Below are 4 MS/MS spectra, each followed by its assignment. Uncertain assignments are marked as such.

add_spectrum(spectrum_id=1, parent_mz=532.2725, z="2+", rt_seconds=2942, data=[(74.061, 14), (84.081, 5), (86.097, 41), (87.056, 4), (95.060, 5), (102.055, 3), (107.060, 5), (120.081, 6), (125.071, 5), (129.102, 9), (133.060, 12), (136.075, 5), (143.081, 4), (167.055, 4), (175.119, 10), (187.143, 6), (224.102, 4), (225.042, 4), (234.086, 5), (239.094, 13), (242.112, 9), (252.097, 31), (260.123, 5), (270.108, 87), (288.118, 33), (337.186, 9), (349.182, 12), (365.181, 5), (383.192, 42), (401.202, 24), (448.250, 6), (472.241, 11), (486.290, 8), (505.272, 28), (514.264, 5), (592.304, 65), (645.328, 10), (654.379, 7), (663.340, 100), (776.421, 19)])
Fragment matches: immonium T at 74.061 | immonium L/I at 86.097 | y1 at 175.119 | a3 at 260.123 | b3-H2O at 270.108 | b3 at 288.118 | y3 at 349.182 | b4-H2O at 383.192 | b4 at 401.202 | y4 at 448.250 | b5 at 472.241 | y5 at 505.272 | y6 at 592.304 | y7-H2O at 645.328 | y7 at 663.340 | y8 at 776.421
Assignment: [Formyl]-ASTLASGVSSR (80%); or AS[Formyl]TLASGVSSR (5%)
The fragments leave the site open.

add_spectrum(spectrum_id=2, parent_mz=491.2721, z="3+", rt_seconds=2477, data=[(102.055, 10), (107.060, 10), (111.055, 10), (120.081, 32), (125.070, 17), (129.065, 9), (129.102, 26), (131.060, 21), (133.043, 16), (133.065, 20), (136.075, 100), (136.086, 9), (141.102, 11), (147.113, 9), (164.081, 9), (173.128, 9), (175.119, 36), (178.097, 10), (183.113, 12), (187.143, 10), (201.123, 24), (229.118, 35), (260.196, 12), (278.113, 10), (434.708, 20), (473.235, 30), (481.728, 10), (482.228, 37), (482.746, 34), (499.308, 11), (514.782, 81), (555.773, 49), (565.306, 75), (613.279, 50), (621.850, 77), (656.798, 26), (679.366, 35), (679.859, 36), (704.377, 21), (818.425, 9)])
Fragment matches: y1 at 175.119 | a2 at 201.123 | b2 at 229.118 | y4 at 499.308 | y11++ at 514.782 | y12++ at 565.306 | y13++ at 621.850 | y14++ at 679.366
Assignment: LDLTGSGGTAVPARR at M+1 (90%)
Formula: C61H107N21O21
Order not shown by the fragments: G5-V11, P12-R14

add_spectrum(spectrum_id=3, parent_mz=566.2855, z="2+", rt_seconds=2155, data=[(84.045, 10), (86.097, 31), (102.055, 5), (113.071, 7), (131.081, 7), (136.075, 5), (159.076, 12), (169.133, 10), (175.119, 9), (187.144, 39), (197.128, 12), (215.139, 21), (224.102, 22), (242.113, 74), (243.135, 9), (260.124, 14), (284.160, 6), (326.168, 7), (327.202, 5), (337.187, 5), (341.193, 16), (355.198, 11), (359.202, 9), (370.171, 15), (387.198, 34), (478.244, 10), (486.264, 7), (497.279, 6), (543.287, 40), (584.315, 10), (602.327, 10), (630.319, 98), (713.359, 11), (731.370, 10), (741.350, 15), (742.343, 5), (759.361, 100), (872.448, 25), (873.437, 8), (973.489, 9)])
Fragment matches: immonium E-H2O at 84.045 | immonium L/I at 86.097 | immonium E at 102.055 | a2 at 131.081 | b2 at 159.076 | VP-CO internal at 169.133 | y1 at 175.119 | TL-CO internal at 187.144 | VP internal at 197.128 | TL internal at 215.139 | b3-H2O at 242.113 | LE internal at 243.135 | b3 at 260.124 | b4-H2O at 355.198 | y3-NH3 at 370.171 | y3 at 387.198 | y9-H2O++ at 478.244 | y4 at 486.264 | y5 at 543.287 | y6 at 630.319 | y7-H2O at 741.350 | y7 at 759.361 | y8 at 872.448 | y9 at 973.489
Assignment: ASTLESGVPS[Formyl]R (85%)
Formula: C46H78N14O19
Mass error: -0.3 ppm
Order not shown by the fragments: A1-S2, P9-S10

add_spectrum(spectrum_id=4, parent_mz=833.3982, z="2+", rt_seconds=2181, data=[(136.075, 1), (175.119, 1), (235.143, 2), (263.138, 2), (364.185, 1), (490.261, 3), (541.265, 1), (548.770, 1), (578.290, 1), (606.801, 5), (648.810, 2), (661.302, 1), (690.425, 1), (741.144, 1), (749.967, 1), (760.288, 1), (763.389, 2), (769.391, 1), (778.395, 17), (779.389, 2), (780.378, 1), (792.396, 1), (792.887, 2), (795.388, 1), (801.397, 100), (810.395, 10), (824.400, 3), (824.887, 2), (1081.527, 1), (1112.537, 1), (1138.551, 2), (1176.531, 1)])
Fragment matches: immonium Y at 136.075 | y1 at 175.119 | a2 at 235.143 | b2 at 263.138 | b3 at 364.185 | y4 at 490.261 | y9-NH3++ at 541.265 | y10++ at 578.290 | precursor-CH4SO++ at 801.397 | precursor-NH3++ at 824.887 | y9-NH3 at 1081.527 | b10-CH4SO at 1112.537 | y10-NH3 at 1138.551 | b10 at 1176.531
Assignment: VYTM[Oxidation]GPPREELS[Formyl]SR (20%); or VYTM[Oxidation]GPPREELSS[Formyl]R (20%)
The fragments leave the site open.

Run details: Species in the dataset: Homo sapiens and Mus musculus. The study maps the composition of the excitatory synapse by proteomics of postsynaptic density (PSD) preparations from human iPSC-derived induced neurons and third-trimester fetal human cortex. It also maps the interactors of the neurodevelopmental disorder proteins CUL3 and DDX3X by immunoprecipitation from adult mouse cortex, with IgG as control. enzyme=trypsin. Mass spectrometer: Q Exactive. Fragmentation method: HCD.